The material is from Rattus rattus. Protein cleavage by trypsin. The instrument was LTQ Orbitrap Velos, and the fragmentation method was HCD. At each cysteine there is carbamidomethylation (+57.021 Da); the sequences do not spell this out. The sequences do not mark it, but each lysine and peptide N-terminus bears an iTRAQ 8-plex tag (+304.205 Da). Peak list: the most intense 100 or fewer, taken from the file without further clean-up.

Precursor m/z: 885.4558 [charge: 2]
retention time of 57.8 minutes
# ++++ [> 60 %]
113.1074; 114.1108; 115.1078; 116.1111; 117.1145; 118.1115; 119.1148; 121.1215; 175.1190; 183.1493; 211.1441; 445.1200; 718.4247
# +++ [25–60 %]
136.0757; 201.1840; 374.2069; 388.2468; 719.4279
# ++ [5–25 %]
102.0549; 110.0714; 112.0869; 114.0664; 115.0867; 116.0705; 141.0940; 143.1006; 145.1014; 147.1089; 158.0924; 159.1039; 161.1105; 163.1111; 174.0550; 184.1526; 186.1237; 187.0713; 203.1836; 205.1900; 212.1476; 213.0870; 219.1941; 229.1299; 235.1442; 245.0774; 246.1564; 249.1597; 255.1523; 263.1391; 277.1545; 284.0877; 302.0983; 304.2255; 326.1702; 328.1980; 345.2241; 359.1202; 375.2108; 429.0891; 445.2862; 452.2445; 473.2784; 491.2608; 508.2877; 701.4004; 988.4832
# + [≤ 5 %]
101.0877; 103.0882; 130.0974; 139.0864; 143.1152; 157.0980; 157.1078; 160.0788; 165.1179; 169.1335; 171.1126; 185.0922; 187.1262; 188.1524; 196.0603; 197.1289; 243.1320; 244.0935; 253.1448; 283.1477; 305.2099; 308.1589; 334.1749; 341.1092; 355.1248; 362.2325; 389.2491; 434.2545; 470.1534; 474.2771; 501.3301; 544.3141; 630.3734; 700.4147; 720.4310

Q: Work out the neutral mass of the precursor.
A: By the relation M = (m/z − 1.00728) × 2, M is 1768.897 Da.

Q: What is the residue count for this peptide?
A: Residue count: 13.

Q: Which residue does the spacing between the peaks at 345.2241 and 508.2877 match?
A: The difference is 163.0636, which corresponds to tyrosine (Y), residue mass 163.0633.

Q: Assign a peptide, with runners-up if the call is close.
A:
  M(ox)LEGGEDPLYVAR (0.99)

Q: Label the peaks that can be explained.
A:
- 102.0549: immonium E
- 112.0869: immonium R-NH3
- 113.1074: tag reporter
- 114.1108: tag reporter
- 115.1078: tag reporter
- 116.1111: tag reporter
- 117.1145: tag reporter
- 118.1115: tag reporter
- 119.1148: tag reporter
- 121.1215: tag reporter
- 136.0757: immonium Y
- 157.1078: y1-H2O
- 158.0924: y1-NH3
- 175.1190: y1
- 229.1299: y2-NH3
- 244.0935: int(EGG)
- 246.1564: y2
- 284.0877: int(GED-H2O)
- 302.0983: int(GED)
- 305.2099: intact tag
- 326.1702: int(DPL)
- 328.1980: y3-NH3
- 334.1749: int(YVA)
- 345.2241: y3
- 359.1202: int(GGED)
- 374.2069: int(PLY)
- 375.2108: int(PLY)+i
- 452.2445: b1
- 473.2784: int(PLYV)
- 474.2771: int(PLYV)+i
- 491.2608: y4-NH3
- 501.3301: b2-CH4SO
- 508.2877: y4
- 544.3141: int(PLYVA)
- 630.3734: b3-CH4SO
- 701.4004: y6-NH3
- 718.4247: y6
- 719.4279: y6+i
- 720.4310: y6+2i
- 988.4832: b7-CH4SO

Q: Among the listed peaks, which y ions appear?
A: y1, y2, y3, y4 and y6.

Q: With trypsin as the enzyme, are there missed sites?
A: Zero.

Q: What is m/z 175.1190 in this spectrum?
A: That peak, m/z 175.1190, is y1: the last residue (R), charge 1+.